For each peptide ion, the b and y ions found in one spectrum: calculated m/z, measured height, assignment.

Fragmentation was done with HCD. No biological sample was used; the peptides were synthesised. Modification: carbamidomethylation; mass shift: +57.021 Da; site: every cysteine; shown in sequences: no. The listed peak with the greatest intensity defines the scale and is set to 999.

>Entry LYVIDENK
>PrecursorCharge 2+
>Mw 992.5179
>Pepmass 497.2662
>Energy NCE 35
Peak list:
	147.113/819 "y1"
	261.156/436 "y2"
	277.155/783 "b2"
	376.223/114 "b3"
	390.198/222 "y3"
	505.225/447 "y4"
	618.309/627 "y5"
	717.378/999 "y6"
	880.441/266 "y7"

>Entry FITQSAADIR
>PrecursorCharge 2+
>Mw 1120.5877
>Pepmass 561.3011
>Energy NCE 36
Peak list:
	175.119/495 "y1"
	261.160/233 "b2"
	288.203/999 "y2"
	362.207/48 "b3"
	403.230/48 "y3"
	474.267/105 "y4"
	545.304/135 "y5"
	632.336/442 "y6"
	760.395/155 "y7"
	834.399/99 "b8"
	861.442/700 "y8"
	974.527/45 "y9"

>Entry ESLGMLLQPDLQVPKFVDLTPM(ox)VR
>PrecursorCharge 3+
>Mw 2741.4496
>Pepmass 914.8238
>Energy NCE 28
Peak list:
	175.119/18 "y1"
	217.082/54 "b2"
	330.166/26 "b3"
	387.187/75 "b4"
	424.221/48 "y7++"
	518.228/67 "b5"
	619.323/39 "y5"
	631.312/93 "b6"
	659.863/121 "y11++"
	709.397/42 "y12++"
	732.407/64 "y6"
	744.396/59 "b7"
	829.969/51 "y14++"
	847.434/60 "y7"
	872.455/55 "b8"
	887.482/40 "y15++"
	936.008/999 "y16++"
	946.503/32 "y8"
	1000.038/259 "y17++"
	1056.580/492 "y18++"
	1093.571/28 "y9"
	1113.122/310 "y19++"
	1178.642/62 "y20++"
	1207.153/134 "y21++"
	1318.719/206 "y11"
	1417.787/38 "y12"

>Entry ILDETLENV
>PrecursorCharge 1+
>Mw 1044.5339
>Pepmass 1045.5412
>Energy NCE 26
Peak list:
	232.129/176 "y2"
	342.202/226 "b3"
	471.245/227 "b4"
	474.256/164 "y4"
	572.293/999 "b5"
	575.304/171 "y5"
	685.377/663 "b6"
	814.419/775 "b7"
	928.462/394 "b8"

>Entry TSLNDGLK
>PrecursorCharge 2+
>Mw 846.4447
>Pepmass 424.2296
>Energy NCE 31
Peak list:
	147.113/151 "y1"
	189.087/326 "b2"
	260.197/60 "y2"
	317.218/389 "y3"
	330.190/25 "y6++"
	373.706/19 "y7++"
	416.214/23 "b4"
	432.245/196 "y4"
	546.288/632 "y5"
	659.372/999 "y6"
	746.404/753 "y7"

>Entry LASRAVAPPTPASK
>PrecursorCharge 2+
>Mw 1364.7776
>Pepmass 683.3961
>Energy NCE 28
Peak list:
	147.113/127 "y1"
	185.128/17 "b2"
	234.145/319 "y2"
	305.182/14 "y3"
	383.732/64 "b8++"
	402.235/999 "y4"
	428.262/26 "b4"
	432.259/18 "b9++"
	482.782/78 "b10++"
	503.282/20 "y5"
	531.309/52 "b11++"
	566.827/52 "b12++"
	591.336/69 "y12++"
	598.367/148 "b6"
	600.335/67 "y6"
	610.343/24 "b13++"
	626.854/26 "y13++"
	669.404/790 "b7"
	697.388/679 "y7"
	766.457/62 "b8"
	768.425/124 "y8"
	938.531/26 "y10"
	964.557/953 "b10"
	1132.647/169 "b12"
	1219.679/104 "b13"

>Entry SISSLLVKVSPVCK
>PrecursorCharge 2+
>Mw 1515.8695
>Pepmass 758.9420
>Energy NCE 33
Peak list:
	147.113/246 "y1"
	201.123/658 "b2"
	288.155/343 "b3"
	307.143/999 "y2"
	375.187/153 "b4"
	406.212/62 "y3"
	409.234/34 "y7++"
	458.768/38 "y8++"
	464.297/12 "b9++"
	488.271/261 "b5"
	503.265/822 "y4"
	515.310/101 "y9++"
	556.340/47 "b11++"
	571.852/103 "y10++"
	590.297/685 "y5"
	601.356/184 "b6"
	615.368/162 "y11++"
	658.884/573 "y12++"
	689.365/578 "y6"
	700.424/86 "b7"
	715.426/49 "y13++"
	817.460/931 "y7"
	828.519/12 "b8"
	916.528/952 "y8"
	927.587/211 "b9"
	1014.619/192 "b10"
	1029.613/739 "y9"
	1142.697/135 "y10"
	1229.729/135 "y11"
	1316.761/347 "y12"
	1370.771/16 "b13"

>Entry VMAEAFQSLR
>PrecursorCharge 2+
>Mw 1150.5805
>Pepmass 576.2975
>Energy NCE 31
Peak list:
	175.119/69 "y1"
	231.116/277 "b2"
	288.203/23 "y2"
	302.153/79 "b3"
	325.685/4 "y5++"
	375.235/78 "y3"
	425.725/2 "y7++"
	431.196/19 "b4"
	461.243/5 "y8++"
	502.233/10 "b5"
	503.294/86 "y4"
	526.763/10 "y9++"
	649.301/4 "b6"
	650.362/204 "y5"
	721.399/351 "y6"
	850.442/292 "y7"
	921.479/999 "y8"
	1052.519/135 "y9"

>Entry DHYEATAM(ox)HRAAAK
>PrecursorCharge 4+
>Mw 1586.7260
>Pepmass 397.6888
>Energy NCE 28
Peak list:
	145.097/73 "y3++"
	147.113/193 "y1"
	218.150/102 "y2"
	253.093/506 "b2"
	324.840/207 "y9+++"
	327.196/154 "y6++"
	400.713/415 "y7++"
	416.156/302 "b3"
	436.232/999 "y8++"
	486.756/650 "y9++"
	522.274/328 "y10++"
	545.199/627 "b4"
	616.236/439 "b5"
	653.384/144 "y6"

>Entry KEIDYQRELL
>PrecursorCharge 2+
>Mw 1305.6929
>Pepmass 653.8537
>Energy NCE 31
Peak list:
	132.102/31 "y1"
	245.186/21 "y2"
	258.145/104 "b2"
	371.229/132 "b3"
	467.243/27 "b7++"
	486.256/121 "b4"
	530.330/76 "y4"
	531.764/179 "b8++"
	588.306/229 "b9++"
	649.319/34 "b5"
	658.388/131 "y5"
	777.378/38 "b6"
	821.452/596 "y6"
	933.479/27 "b7"
	936.479/771 "y7"
	1049.563/999 "y8"
	1062.521/43 "b8"
	1178.605/658 "y9"